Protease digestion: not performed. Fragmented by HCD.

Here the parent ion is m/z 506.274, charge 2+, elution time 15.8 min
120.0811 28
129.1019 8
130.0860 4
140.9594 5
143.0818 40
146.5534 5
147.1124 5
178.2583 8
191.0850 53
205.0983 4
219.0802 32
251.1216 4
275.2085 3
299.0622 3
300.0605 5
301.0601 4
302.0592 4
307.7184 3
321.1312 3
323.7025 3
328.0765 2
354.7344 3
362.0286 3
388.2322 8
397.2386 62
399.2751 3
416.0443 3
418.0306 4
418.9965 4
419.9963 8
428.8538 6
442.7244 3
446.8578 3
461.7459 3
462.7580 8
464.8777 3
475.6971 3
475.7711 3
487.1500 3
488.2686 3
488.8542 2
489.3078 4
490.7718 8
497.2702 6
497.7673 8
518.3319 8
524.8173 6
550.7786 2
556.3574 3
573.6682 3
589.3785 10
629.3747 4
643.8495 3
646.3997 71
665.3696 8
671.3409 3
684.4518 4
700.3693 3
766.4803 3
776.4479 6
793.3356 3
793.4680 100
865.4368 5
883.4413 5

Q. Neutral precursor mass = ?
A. In daltons, 1010.533, from (m/z − 1.00728) × 2.

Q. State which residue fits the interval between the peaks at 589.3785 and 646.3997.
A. Between the peaks lies a gap of 57.0212, matching glycine (G), for which the residue mass is 57.0215.

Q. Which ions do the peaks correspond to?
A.
imm. F 120.0811
y(1)-H2O 129.1019
y(1)-NH3 130.0860
y(1) 147.1124
a(2) 191.0850
internal-FG 205.0983
b(2) 219.0802
y(2) 275.2085
y(6)^2 323.7025
y(7)-H2O^2 388.2322
y(7)^2 397.2386
y(8)^2 462.7580
parent-H2O^2 497.2702
parent-NH3^2 497.7673
y(5) 589.3785
y(6)-NH3 629.3747
y(6) 646.3997
y(7)-NH3 776.4479
y(7) 793.4680
b(8) 865.4368

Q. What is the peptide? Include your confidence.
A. SMFGASRKK, probability 99%

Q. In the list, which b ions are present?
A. b2 and b8.

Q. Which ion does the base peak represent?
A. The signal at m/z 793.4680 is annotated y(7): the last 7 residues (FGASRKK), charge 1+.

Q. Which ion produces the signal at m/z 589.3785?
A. m/z 589.3785 corresponds to y(5), i.e. the last 5 residues (ASRKK), charge 1+.